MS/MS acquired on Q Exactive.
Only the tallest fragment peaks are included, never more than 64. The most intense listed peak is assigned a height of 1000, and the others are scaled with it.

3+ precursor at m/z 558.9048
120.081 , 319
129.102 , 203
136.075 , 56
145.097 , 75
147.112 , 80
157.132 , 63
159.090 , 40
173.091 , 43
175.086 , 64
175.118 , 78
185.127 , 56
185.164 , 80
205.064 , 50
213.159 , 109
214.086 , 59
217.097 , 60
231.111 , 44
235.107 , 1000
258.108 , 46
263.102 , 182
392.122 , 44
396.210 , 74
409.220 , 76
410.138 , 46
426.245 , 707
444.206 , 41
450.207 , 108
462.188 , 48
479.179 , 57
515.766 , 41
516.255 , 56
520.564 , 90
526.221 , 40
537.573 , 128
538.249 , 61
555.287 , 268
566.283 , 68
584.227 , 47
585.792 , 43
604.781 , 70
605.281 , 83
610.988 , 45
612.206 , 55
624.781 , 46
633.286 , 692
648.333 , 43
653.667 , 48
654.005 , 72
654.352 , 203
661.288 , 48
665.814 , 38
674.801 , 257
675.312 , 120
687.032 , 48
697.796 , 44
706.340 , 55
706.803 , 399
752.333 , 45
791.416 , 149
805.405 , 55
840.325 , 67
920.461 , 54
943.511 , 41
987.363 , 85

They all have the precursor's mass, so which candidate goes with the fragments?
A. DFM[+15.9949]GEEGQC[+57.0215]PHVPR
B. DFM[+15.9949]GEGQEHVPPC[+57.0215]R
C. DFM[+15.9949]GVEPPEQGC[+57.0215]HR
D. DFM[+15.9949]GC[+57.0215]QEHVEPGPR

D; DFM[+15.9949]GC[+57.0215]QEHVEPGPR.

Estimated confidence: 99%
Fragment annotation:
a2+	235.11
y4+	426.25
y11++	633.29
y12++	706.80
F immonium	120.08
y5+	555.29
y12-CH4SO++	674.80
y6+	654.35
b2+	263.10
y7+	791.42
p-CH4SO+++	537.57
y12-CH4SO++ isotope	675.31
y13+++	520.56
y10++ isotope	605.28
y1+	175.12
y4-NH3+	409.22
y7++	396.21
y10++	604.78
y9-NH3++	516.26
y8+	920.46
internal M[+15.9949]G	205.06
internal QE	258.11
y11-NH3++	624.78
b3+	410.14
y12-H2O++	697.80
b3-H2O+	392.12